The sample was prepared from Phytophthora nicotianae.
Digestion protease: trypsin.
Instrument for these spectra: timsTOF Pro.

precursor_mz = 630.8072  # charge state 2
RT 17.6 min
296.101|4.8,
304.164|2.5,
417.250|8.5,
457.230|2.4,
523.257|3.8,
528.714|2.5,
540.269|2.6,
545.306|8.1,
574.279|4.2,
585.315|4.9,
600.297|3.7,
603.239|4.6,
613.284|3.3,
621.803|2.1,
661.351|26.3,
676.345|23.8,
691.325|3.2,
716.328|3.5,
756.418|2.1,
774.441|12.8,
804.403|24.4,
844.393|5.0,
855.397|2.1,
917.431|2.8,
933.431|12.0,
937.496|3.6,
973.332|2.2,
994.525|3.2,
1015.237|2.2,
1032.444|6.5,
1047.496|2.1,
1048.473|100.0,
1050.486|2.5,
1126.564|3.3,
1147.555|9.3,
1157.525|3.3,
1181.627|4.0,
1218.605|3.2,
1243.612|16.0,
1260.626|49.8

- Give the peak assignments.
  {"304.16": "y2", "417.25": "y3", "545.31": "y4", "676.35": "y5", "804.40": "y6", "933.43": "y7", "1048.47": "y8", "1147.56": "y9", "574.28": "y9²⁺", "457.23": "b4", "716.33": "b6", "844.39": "b7", "621.80": "p-H2O²⁺", "1260.63": "p"}

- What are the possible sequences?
  IVDEQMQLER
Confidence in the match: 0.90

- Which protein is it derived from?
  Acyl-CoA dehydrogenase (L915_01971, W2HIV8), residues 514 to 523; it is shared, with other genes numbering 1.

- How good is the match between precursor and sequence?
  Theoretical m/z = 630.8163, thus error = -14.4 ppm.

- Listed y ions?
  y2, y3, y4, y5, y6, y7, y8 and y9.

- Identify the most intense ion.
  mz=1048.473; ion=y8; description=the last 8 residues (DEQMQLER), charge 1+